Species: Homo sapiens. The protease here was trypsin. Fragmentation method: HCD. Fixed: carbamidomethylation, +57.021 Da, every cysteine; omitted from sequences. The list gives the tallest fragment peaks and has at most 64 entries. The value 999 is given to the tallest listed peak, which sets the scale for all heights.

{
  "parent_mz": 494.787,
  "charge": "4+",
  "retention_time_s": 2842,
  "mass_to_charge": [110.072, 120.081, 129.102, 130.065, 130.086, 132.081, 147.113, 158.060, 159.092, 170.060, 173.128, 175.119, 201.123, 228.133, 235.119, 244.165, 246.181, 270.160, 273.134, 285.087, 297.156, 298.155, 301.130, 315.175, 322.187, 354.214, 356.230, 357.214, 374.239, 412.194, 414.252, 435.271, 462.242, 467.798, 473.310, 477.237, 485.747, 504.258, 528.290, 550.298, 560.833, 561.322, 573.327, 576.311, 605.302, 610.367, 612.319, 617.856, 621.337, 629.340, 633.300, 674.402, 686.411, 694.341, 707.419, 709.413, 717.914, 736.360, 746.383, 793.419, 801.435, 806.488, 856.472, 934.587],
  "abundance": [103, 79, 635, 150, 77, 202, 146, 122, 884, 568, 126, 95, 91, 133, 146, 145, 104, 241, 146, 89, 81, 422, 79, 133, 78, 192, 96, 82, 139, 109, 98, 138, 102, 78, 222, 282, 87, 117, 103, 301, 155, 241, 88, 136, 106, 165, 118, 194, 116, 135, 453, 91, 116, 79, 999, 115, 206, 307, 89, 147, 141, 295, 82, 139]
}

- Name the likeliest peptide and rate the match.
  WKGGLSLNWKVPHVQVK, probability 99%

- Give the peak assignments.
  707.419 is y6, 159.092 is imm W, 129.102 is y1-H2O, 298.155 is b2-NH3, 806.488 is y7, 473.310 is y4, 717.914 is y12++, 617.856 is y10++, 354.214 is y6++, 610.367 is y5, 560.833 is y9++, 235.119 is PH internal, 147.113 is y1, 273.134 is NW-CO internal, 934.587 is y8, 374.239 is y3, 629.340 is b6, 228.133 is LN internal, 173.128 is LS-CO internal, 612.319 is b6-NH3, 412.194 is b4-NH3, 246.181 is y2, 528.290 is NWKV internal, 110.072 is imm H, 462.242 is PHVQ internal, 414.252 is WKV internal, 356.230 is y3-H2O, 201.123 is LS internal, 674.402 is y11++, 357.214 is y3-NH3, 856.472 is b8, 301.130 is NW internal, 467.798 is y8++, 130.086 is y1-NH3

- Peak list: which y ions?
  y1, y2, y3, y4, y5, y6, y7, y8, y9, y10, y11 and y12.